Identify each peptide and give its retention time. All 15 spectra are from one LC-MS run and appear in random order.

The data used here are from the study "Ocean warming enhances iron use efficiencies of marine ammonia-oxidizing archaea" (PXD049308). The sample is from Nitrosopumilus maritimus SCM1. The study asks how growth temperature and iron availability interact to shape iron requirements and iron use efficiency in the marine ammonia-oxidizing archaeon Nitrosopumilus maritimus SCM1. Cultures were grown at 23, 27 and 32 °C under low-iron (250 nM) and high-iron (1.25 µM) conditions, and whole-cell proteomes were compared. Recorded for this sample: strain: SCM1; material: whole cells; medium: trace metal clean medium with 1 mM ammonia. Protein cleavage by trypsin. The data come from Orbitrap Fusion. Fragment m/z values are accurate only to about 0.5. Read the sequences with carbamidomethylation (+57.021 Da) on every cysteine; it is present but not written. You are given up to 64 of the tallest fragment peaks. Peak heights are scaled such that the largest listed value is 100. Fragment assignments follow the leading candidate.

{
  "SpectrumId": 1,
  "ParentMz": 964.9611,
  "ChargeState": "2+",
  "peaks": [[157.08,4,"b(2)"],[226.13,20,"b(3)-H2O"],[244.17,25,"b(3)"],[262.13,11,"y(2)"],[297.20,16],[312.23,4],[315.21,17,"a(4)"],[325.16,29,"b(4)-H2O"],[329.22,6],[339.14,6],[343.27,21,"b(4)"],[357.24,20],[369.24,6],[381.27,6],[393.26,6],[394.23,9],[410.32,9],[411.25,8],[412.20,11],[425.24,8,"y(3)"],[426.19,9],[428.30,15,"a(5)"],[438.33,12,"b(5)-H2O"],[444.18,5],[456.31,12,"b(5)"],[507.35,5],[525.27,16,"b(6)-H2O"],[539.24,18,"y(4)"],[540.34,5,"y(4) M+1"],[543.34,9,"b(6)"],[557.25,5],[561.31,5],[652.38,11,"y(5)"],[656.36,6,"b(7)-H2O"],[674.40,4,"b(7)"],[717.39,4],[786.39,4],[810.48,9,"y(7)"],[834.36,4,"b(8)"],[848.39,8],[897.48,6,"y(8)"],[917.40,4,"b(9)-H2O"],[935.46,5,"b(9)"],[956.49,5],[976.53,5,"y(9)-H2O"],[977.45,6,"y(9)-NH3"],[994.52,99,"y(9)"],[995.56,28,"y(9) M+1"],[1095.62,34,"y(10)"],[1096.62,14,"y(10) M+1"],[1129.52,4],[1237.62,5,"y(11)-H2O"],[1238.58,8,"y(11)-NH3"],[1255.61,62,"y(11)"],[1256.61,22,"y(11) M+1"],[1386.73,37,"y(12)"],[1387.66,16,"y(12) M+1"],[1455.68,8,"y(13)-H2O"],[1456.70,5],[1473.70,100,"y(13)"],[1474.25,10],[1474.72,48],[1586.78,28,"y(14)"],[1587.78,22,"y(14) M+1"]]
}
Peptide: VGSVISMCTPSGTLNYDK 99%
RT (min): 27.4

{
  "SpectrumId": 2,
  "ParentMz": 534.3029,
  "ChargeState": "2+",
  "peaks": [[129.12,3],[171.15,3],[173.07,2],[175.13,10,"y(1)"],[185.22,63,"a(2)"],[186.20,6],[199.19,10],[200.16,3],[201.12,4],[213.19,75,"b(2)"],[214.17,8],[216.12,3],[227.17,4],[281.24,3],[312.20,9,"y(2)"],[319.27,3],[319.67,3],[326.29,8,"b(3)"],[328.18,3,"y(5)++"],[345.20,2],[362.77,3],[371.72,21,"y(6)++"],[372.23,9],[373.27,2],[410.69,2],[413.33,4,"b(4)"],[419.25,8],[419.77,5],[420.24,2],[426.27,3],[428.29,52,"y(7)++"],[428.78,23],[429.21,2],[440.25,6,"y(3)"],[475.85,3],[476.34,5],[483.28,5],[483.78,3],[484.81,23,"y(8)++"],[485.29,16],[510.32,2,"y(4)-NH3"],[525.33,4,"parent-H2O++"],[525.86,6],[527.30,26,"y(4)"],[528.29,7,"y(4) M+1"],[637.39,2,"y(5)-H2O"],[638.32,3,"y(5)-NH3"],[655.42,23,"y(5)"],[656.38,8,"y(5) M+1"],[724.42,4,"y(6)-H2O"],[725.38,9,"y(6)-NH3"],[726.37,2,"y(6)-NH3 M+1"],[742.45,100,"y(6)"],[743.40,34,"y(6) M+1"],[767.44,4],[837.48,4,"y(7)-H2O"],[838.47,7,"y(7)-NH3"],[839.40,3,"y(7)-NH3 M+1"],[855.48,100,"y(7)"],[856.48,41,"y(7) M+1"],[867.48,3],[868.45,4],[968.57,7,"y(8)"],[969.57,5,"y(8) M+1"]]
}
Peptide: VLLSQSQHR 99%
RT (min): 5.9

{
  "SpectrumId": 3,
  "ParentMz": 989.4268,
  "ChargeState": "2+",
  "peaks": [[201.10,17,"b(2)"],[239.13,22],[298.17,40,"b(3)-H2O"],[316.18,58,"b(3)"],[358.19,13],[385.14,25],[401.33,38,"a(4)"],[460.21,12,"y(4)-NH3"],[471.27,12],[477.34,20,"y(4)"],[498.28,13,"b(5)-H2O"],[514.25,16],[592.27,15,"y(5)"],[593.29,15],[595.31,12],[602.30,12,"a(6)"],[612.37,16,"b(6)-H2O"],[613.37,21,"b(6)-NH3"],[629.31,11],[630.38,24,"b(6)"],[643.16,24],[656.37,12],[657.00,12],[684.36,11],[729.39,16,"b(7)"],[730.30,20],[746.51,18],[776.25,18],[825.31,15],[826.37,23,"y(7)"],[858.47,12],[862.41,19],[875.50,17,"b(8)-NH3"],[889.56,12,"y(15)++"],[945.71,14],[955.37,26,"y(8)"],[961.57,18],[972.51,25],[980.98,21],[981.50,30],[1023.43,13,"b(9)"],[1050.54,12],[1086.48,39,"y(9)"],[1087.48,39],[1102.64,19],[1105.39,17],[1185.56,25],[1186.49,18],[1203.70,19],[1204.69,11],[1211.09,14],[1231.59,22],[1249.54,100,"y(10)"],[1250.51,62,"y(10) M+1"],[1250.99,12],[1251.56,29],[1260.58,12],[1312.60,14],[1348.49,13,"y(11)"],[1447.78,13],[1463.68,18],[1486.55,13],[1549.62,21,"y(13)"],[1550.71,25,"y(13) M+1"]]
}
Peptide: VTDLSNVYMESM[Oxidation]DNTDK 99%
RT (min): 22.7

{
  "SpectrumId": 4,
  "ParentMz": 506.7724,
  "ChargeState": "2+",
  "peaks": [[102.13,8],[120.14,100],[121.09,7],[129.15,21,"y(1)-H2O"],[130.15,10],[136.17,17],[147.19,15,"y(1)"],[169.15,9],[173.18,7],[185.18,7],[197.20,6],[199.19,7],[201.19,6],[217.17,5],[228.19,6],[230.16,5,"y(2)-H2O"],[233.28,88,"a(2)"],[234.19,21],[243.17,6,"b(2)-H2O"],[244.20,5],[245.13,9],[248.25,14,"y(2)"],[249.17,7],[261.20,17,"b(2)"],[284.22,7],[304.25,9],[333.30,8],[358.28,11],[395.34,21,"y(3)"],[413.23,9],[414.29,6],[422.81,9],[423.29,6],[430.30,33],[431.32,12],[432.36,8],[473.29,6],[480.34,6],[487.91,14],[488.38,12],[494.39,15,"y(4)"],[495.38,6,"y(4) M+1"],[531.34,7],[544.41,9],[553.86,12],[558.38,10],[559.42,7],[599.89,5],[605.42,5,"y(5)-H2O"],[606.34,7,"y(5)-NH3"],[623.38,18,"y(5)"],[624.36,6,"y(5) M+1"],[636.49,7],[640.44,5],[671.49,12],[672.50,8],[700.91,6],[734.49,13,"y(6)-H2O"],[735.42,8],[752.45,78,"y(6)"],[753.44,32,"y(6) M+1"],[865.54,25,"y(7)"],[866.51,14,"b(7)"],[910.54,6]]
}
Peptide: FLEEVFTK 99%
RT (min): 28.8

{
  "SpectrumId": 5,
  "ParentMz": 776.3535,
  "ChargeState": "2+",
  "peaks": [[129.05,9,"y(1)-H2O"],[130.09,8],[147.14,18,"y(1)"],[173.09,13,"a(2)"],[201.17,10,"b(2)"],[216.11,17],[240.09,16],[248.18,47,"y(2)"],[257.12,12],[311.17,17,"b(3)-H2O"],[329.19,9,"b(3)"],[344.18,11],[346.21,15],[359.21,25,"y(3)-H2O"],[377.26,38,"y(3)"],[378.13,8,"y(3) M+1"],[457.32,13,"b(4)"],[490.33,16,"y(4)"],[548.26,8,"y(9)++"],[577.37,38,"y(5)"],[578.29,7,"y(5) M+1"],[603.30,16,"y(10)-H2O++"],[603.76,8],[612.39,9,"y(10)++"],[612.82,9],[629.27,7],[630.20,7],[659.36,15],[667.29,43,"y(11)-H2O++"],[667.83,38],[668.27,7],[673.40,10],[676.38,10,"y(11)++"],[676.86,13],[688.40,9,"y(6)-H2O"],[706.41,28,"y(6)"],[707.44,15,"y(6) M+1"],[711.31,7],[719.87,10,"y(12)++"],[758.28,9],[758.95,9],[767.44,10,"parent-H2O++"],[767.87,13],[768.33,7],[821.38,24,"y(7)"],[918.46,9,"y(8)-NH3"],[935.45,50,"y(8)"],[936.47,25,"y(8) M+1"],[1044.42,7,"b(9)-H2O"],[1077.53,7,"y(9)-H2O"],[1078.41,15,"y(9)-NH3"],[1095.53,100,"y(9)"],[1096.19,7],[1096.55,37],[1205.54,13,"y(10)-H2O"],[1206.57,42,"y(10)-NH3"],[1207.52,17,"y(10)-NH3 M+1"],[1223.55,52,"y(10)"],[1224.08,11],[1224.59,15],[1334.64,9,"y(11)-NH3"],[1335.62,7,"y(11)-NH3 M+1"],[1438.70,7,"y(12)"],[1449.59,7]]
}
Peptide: LSQQCNDESIETK 99%
RT (min): 6.4

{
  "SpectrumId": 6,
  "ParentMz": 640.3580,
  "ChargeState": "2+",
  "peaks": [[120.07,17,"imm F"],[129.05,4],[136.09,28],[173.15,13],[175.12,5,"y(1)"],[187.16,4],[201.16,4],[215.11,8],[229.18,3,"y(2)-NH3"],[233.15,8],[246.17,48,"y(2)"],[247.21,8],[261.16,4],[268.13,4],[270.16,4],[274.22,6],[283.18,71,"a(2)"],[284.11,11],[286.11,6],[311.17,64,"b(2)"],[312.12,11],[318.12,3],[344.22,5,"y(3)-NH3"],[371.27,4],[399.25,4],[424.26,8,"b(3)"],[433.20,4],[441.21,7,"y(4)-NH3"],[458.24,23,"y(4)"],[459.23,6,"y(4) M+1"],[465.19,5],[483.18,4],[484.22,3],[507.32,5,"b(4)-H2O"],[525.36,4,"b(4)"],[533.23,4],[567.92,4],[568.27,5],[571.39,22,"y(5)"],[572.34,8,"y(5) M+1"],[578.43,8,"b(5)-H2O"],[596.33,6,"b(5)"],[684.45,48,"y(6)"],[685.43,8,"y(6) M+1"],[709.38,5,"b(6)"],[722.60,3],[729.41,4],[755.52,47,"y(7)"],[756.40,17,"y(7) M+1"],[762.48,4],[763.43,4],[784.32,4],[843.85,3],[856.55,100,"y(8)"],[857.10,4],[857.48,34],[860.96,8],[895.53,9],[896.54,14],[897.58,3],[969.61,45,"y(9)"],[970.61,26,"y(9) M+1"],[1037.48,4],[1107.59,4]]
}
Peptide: YFITAIIPDAR 99%
RT (min): 40.5

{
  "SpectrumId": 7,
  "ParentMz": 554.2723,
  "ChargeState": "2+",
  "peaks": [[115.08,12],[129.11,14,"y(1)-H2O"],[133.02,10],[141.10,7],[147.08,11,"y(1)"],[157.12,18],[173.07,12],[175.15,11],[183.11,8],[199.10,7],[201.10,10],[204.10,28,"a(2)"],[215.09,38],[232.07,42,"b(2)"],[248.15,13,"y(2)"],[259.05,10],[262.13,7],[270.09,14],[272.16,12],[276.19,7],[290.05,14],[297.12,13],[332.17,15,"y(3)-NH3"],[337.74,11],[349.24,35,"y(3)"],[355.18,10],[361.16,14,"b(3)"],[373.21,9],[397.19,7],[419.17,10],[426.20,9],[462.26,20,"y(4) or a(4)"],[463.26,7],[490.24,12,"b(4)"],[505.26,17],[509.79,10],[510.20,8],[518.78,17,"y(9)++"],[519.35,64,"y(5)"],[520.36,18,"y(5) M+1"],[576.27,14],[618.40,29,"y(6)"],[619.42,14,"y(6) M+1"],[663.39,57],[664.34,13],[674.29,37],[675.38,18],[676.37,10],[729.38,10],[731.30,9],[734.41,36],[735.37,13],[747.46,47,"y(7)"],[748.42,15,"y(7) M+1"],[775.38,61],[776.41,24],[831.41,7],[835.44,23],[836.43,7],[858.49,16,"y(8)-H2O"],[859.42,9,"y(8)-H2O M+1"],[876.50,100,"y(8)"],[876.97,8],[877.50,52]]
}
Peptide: ACEEVGITTK 99%
RT (min): 8.0

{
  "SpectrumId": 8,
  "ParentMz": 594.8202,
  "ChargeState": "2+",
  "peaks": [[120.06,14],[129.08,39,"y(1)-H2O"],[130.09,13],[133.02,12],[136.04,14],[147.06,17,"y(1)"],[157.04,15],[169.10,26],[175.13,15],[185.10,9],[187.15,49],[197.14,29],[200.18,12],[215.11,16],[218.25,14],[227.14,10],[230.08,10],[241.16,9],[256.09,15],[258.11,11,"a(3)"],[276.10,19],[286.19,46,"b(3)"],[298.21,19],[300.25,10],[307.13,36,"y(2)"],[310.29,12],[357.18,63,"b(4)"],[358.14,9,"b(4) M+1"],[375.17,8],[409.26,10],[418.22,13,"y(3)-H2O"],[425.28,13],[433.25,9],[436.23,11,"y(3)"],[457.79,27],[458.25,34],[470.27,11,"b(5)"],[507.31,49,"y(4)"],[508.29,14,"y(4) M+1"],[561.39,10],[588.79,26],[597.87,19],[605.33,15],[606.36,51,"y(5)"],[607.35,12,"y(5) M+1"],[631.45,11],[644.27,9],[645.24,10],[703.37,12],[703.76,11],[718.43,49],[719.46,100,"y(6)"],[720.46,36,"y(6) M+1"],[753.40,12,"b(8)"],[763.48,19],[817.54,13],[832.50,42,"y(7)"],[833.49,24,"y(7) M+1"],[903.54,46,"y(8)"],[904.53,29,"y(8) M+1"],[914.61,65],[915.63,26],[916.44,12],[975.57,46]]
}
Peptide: DGLAILVAECK 99%
RT (min): 31.9

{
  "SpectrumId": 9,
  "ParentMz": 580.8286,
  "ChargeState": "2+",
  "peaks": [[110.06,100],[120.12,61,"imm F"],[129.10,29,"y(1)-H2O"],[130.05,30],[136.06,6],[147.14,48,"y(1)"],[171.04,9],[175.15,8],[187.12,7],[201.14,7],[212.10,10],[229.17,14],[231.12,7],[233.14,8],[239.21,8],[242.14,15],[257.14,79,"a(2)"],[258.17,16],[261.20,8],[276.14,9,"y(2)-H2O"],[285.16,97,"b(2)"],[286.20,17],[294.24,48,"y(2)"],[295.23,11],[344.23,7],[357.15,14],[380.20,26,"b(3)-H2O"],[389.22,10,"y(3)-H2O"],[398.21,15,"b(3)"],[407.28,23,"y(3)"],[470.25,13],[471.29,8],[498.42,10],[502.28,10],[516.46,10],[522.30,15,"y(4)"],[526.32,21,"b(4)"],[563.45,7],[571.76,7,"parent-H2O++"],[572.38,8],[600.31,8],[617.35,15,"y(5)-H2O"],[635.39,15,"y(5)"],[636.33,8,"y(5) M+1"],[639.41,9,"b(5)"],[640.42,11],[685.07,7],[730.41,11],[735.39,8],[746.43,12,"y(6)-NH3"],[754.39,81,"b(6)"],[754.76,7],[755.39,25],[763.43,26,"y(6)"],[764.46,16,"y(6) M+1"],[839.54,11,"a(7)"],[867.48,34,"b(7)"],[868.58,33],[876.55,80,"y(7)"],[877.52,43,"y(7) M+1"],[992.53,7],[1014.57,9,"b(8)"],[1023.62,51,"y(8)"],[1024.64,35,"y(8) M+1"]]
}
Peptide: HFIQLDIFK 99%
RT (min): 39.7

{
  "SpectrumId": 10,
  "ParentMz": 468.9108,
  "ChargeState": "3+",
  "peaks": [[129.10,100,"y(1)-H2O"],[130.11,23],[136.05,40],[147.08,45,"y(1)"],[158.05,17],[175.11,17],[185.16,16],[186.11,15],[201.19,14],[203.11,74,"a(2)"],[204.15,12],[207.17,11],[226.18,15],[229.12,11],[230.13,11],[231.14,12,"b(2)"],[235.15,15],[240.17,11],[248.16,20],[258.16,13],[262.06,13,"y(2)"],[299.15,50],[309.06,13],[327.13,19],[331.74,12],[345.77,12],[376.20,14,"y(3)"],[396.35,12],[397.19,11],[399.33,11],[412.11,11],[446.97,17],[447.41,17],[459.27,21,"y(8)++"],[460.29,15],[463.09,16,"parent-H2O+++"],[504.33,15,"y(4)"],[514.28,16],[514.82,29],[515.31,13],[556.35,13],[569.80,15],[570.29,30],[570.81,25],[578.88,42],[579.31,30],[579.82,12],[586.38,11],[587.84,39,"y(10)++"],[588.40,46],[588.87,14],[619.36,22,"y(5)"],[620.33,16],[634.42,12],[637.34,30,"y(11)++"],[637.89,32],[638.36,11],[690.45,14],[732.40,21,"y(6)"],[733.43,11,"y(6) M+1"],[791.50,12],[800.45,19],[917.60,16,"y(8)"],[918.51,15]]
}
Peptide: MVEQGKIDKNDK 99%
RT (min): 4.8

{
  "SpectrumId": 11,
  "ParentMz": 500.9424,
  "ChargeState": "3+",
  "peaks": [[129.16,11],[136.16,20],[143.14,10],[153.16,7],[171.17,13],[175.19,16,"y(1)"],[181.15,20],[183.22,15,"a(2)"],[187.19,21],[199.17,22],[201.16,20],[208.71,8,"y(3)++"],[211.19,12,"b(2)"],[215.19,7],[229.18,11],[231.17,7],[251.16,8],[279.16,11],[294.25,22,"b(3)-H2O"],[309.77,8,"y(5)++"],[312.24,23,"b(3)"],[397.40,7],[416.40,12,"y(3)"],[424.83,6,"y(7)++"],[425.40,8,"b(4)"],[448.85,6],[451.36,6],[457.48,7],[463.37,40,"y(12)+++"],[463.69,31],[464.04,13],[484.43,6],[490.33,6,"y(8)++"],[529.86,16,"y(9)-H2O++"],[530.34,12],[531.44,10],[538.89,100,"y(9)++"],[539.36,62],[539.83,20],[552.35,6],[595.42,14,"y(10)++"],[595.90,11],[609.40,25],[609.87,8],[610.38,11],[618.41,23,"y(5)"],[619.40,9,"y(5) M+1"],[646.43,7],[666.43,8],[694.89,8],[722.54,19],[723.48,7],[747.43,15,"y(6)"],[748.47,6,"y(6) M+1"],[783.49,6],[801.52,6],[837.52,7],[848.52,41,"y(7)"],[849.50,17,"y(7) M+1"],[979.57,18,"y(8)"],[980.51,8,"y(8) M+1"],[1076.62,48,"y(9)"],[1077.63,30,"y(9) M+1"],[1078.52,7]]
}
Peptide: LPTIPMTESDIKR 99%
RT (min): 23.6

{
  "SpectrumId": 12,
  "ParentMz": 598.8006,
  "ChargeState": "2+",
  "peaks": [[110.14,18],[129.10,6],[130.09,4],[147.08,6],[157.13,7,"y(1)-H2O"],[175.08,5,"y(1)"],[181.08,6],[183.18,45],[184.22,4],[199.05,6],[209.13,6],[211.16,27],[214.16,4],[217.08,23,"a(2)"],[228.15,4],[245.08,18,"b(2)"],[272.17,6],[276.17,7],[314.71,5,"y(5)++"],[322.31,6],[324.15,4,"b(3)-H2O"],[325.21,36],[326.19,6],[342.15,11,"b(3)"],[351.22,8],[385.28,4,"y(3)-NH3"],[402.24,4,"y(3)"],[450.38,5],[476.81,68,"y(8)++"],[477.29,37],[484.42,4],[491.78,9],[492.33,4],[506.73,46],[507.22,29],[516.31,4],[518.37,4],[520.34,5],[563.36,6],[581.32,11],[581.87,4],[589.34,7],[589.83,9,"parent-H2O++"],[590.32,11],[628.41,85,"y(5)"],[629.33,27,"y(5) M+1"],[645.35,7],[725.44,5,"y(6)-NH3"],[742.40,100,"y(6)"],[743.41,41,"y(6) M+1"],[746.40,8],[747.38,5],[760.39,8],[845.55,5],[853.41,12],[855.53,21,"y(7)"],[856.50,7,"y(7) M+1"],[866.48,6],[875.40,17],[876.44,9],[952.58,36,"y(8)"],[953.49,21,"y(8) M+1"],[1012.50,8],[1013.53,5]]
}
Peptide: DEPINPEQVR 99%
RT (min): 12.4

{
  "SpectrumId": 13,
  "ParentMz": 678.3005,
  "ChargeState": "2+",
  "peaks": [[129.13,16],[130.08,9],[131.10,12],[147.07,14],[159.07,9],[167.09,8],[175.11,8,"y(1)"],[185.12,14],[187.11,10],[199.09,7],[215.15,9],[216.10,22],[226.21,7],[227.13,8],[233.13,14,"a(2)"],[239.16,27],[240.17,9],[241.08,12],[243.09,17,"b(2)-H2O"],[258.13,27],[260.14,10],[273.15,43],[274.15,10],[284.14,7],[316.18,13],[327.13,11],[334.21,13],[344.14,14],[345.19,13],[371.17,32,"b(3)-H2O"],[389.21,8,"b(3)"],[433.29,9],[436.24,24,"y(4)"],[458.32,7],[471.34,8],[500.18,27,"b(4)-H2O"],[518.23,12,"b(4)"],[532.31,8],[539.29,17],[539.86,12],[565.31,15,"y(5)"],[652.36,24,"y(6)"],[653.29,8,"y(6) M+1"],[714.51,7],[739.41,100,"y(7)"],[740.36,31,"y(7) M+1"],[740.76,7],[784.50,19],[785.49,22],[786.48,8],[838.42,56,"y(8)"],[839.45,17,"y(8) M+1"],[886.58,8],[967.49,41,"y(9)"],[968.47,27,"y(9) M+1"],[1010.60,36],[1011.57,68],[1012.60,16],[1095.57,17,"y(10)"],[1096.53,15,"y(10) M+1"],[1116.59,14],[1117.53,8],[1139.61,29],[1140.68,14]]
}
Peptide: EMQEVSSEGGFR 99%
RT (min): 13.3

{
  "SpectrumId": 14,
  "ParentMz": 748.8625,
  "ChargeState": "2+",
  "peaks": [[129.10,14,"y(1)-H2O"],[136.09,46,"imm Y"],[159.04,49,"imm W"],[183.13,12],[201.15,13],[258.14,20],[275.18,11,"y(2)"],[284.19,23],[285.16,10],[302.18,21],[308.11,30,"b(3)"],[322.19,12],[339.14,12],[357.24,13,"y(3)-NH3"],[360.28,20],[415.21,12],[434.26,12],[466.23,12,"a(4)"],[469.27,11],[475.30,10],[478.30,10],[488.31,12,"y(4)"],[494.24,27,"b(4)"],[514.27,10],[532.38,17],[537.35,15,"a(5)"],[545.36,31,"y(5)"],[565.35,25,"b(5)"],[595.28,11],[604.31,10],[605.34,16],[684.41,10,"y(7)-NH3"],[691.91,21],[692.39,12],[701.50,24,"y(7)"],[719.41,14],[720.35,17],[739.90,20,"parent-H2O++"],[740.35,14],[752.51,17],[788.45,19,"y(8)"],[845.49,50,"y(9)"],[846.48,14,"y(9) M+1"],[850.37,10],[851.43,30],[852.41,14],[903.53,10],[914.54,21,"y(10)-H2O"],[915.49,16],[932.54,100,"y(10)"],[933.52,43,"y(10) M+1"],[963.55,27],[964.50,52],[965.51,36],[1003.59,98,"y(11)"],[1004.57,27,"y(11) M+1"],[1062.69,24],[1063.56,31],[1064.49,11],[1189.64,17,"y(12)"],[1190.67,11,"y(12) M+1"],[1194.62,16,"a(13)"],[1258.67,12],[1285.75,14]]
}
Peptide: SGYWASGSGVGNVQK 99%
RT (min): 16.6

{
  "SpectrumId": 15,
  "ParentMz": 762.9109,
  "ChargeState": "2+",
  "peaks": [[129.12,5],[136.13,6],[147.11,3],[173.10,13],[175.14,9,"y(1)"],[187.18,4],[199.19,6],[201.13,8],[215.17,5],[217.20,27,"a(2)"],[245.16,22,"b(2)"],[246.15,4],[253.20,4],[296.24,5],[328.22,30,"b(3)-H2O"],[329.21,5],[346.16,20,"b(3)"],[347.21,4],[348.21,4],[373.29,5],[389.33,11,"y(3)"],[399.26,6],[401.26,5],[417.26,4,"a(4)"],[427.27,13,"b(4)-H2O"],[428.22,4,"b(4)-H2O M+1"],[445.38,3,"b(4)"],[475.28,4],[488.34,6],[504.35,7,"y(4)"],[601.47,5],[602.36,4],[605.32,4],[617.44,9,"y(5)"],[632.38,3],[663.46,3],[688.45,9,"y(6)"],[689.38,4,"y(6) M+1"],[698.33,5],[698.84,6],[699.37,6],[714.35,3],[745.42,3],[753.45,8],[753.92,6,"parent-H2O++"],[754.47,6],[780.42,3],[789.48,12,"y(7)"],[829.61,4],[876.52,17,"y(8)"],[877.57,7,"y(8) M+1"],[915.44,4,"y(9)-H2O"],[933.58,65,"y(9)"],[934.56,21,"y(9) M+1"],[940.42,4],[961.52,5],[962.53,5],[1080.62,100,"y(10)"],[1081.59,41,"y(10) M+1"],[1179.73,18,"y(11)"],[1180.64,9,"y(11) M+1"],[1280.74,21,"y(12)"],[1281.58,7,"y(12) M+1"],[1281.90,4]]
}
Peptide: MLTVFGSTALDTIR 99%
RT (min): 41.8